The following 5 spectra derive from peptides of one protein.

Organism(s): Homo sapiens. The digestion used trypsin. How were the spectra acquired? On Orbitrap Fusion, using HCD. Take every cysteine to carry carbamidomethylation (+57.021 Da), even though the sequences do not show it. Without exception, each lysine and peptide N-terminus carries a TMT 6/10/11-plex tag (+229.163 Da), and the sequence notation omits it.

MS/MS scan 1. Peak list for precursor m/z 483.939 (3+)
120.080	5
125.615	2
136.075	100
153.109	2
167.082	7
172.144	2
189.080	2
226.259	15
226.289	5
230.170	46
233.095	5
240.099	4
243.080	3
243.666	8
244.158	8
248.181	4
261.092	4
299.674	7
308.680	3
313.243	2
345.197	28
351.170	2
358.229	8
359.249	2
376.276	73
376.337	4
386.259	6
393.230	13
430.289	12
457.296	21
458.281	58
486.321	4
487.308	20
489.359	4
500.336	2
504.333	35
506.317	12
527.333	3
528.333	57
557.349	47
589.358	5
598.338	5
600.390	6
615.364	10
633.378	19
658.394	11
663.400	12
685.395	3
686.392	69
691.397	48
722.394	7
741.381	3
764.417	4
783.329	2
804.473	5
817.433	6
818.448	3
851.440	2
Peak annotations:
376.276  y1+ +K
504.333  y2+ +Q
633.378  y3+ +E
764.417  y4+ +M
345.197  b1+ +D
458.281  b2+ +L
557.349  b3+ +V
686.392  b4+ +E
817.433  b5+ +M
359.249  y1-NH3+
486.321  y2-H2O+
487.308  y2-NH3+
244.158  y2-NH3++
615.364  y3-H2O+
308.680  y3-NH3++
430.289  a2+
658.394  a4+
233.095  EM-CO internal
243.080  EM-H2O internal
261.092  EM internal
230.170  intact tag
Match: DLVEMEQK - 99%

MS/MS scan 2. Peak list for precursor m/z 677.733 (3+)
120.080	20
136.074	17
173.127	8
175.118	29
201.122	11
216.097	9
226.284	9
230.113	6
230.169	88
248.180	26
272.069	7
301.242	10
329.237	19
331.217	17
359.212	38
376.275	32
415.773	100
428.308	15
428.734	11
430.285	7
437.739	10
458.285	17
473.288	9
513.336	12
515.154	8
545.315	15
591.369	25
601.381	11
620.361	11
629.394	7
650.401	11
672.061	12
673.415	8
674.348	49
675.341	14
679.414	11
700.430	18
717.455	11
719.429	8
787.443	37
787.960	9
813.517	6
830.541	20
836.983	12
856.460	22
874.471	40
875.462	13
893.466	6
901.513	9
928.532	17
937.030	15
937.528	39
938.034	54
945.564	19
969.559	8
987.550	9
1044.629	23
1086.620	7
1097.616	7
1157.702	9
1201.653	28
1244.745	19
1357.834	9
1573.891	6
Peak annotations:
175.118  y1+ +R
717.455  y4+ +ANK
830.541  y5+ +I
415.773  y5++
945.564  y6+ +D
473.288  y6++
1044.629  y7+ +V
1157.702  y8+ +I
1244.745  y9+ +S
1357.834  y10+ +I
679.414  y10++
1573.891  y12+ +SE
836.983  y13++ +V
359.212  b1+ +E
458.285  b2+ +V
545.315  b3+ +S
674.348  b4+ +E
787.443  b5+ +I
874.471  b6+ +S
987.550  b7+ +I
1086.620  b8+ +V
1201.653  b9+ +D
629.394  y3-NH3+
700.430  y4-NH3+
813.517  y5-NH3+
928.532  y6-NH3+
856.460  b6-H2O+
969.559  b7-H2O+
331.217  a1+
430.285  a2+
672.061  p-NH3+++
173.127  IS-CO internal
201.122  IS internal
230.169  intact tag
Match: EVSEISIVDIANKR - 99%

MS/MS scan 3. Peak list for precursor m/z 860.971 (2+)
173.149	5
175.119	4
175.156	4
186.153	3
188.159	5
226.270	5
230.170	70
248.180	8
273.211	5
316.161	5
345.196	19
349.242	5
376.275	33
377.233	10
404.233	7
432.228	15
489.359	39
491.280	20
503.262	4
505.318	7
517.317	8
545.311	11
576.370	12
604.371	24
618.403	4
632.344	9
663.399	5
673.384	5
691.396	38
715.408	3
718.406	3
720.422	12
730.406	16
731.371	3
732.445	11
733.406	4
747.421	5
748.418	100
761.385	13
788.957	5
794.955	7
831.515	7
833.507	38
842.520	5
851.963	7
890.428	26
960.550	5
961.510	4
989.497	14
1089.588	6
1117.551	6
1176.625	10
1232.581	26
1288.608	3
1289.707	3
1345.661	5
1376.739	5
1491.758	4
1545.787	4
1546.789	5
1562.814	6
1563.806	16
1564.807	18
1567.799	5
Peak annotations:
376.275  y1+ +K
489.359  y2+ +L
732.445  y4+ +QD
831.515  y5+ +V
960.550  y6+ +E
1089.588  y7+ +E
1176.625  y8+ +S
1289.707  y9+ +L
1376.739  y10+ +S
345.196  b1+ +D
432.228  b2+ +S
545.311  b3+ +L
632.344  b4+ +S
761.385  b5+ +E
890.428  b6+ +E
989.497  b7+ +V
1117.551  b8+ +Q
1232.581  b9+ +D
1345.661  b10+ +L
715.408  y4-NH3+
404.233  a2+
517.317  a3+
851.963  p-H2O++
230.170  intact tag
Match: DSLSEEVQDLK - 99%

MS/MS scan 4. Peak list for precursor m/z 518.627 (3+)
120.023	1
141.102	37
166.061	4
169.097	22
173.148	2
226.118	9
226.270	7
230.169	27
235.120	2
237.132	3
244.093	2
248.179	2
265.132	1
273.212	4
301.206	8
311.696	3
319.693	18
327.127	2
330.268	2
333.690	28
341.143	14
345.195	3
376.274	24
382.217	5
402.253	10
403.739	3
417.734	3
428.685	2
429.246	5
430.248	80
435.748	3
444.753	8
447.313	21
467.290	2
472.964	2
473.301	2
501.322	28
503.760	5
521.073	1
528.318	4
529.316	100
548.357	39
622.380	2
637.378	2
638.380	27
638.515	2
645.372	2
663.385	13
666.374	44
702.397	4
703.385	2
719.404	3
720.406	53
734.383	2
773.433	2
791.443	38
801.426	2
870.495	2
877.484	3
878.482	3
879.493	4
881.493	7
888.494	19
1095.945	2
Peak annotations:
376.274  y1+ +K
447.313  y2+ +A
548.357  y3+ +T
663.385  y4+ +D
720.406  y5+ +G
791.443  y6+ +A
888.494  y7+ +P
444.753  y7++
301.206  b1+ +A
430.248  b2+ +E
529.316  b3+ +V
666.374  b4+ +H
333.690  b4++
382.217  b5++ +P
417.734  b6++ +A
503.760  b8++ +GD
645.372  y4-H2O+
702.397  y5-H2O+
703.385  y5-NH3+
773.433  y6-H2O+
435.748  y7-H2O++
273.212  a1+
402.253  a2+
501.322  a3+
638.380  a4+
141.102  PA-CO internal
169.097  PA internal
226.118  PAG internal
237.132  VH internal
244.093  AGD internal
341.143  PAGD internal
230.169  intact tag
Match: AEVHPAGDTAK - 99%

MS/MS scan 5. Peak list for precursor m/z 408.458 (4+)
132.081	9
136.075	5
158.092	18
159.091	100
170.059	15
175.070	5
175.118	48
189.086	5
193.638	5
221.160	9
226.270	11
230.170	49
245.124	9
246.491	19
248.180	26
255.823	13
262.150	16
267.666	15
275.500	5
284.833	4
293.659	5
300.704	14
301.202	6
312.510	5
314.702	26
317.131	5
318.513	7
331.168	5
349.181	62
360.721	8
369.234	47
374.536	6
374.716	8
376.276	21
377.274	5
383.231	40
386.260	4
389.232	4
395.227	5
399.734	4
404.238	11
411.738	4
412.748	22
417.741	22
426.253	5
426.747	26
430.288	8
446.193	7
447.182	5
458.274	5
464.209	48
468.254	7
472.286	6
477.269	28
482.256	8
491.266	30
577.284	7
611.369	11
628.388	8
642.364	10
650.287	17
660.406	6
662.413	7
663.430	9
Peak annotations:
175.118  y1+ +R
262.150  y2+ +S
349.181  y3+ +S
464.209  y4+ +D
650.287  y5+ +W
193.638  b1++ +R
314.702  b3++ +LE
383.231  b4++ +H
255.823  b4+++
426.747  b5++ +S
284.833  b5+++
491.266  b6++ +E
158.092  y1-NH3+
245.124  y2-NH3+
331.168  y3-H2O+
446.193  y4-H2O+
447.182  y4-NH3+
317.131  y5-NH3++
611.369  b3-NH3+
374.716  b4-NH3++
417.741  b5-H2O++
175.070  SS internal
159.091  Imm-W
230.170  intact tag
Match: RLEHSEWDSSR - 99%

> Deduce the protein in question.
Golgin subfamily B member 1 (GOLGB1, Q14789).